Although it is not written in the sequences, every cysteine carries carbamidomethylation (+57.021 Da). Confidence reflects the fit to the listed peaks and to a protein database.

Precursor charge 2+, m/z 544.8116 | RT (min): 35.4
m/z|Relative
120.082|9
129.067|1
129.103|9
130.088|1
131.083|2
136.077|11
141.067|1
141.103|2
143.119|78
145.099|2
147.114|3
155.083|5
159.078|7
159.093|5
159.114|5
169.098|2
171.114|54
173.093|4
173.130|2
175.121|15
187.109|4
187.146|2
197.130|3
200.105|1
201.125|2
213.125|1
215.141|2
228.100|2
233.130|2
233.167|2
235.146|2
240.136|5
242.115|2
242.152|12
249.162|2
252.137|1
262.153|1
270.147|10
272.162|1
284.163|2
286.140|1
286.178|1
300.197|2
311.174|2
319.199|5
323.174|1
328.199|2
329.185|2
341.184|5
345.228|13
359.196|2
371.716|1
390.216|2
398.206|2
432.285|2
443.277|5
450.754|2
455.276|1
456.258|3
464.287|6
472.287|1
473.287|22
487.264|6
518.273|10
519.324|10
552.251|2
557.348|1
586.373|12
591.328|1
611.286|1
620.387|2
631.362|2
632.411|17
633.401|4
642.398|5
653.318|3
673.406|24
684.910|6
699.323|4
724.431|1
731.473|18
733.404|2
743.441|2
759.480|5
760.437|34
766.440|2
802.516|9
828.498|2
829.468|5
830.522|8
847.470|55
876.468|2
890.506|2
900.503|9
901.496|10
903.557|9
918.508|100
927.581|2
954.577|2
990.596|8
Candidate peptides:
1) AVASSSLQGLR 99%
Modified residues: none | Precursor error: +9.2 ppm | Matched intensity: 61% | Cleavages seen: 8 of 10 | Protein match: Nyctalopin (NYX, Q9GZU5) | Position in protein: 191-201 | Order not fixed by the main ion series: A1-V2, G9-L10
Matched peaks:
175.121  y1
345.228  y3
473.287  y4
586.373  y5
673.406  y6
760.437  y7
847.470  y8
918.508  y9
171.114  b2
242.152  b3
329.185  b4
328.199  y3-NH3
455.276  y4-H2O
456.258  y4-NH3
371.716  y7-H2O 2+
829.468  y8-H2O
900.503  y9-H2O
450.754  y9-H2O 2+
311.174  b4-H2O
398.206  b5-H2O
143.119  a2
131.083  internal AS-CO
141.067  internal AS-H2O
159.078  internal AS
173.130  internal SL-CO
201.125  internal SL

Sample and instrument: Sample origin: Homo sapiens. Tandem mass spectra were obtained by HCD.